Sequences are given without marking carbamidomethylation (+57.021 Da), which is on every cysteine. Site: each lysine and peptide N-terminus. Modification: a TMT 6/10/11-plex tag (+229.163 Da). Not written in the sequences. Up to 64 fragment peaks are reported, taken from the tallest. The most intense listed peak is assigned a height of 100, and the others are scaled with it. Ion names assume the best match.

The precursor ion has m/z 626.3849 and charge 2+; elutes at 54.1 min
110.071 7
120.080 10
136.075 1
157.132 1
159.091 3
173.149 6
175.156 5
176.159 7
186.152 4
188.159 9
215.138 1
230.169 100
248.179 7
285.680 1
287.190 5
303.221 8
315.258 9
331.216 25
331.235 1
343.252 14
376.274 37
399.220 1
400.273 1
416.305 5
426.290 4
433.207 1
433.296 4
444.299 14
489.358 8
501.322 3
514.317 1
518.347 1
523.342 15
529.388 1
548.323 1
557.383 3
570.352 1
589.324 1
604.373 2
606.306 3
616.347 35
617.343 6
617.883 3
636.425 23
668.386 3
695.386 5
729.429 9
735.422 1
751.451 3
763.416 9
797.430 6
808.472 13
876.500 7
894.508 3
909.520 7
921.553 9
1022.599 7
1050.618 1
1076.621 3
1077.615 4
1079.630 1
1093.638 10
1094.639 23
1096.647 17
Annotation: 376.27 y1, 489.36 y2, 636.43 y3, 751.45 y4, 808.47 y5, 921.55 y6, 331.22 b1, 444.30 b2, 501.32 b3, 616.35 b4, 763.42 b5, 876.50 b6, 426.29 b2-H2O, 303.22 a1, 416.31 a2, 735.42 a5, 433.21 IGDF internal, 120.08 immonium F, 230.17 intact tag
Possible peptides:
1) TIGDFLK (98%)
Chemical formula: C53[13C]8H100N10[15N]2O15; Mass error: -7.0 ppm; Backbone bonds with an ion: 6 of 6; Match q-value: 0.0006; Neutral mass: 1250.755 Da

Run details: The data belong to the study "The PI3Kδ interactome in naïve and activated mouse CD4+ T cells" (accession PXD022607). Material from Mus musculus was analysed. Sample conditions: material: CD4+ T cell blasts; extract: streptavidin affinity purification; mixed: p110δ-AviTag vs control pull-down, unstimulated vs TCR-stimulated. Proteolytic enzyme: trypsin. Spectra were acquired by HCD fragmentation; the instrument was Q Exactive Plus.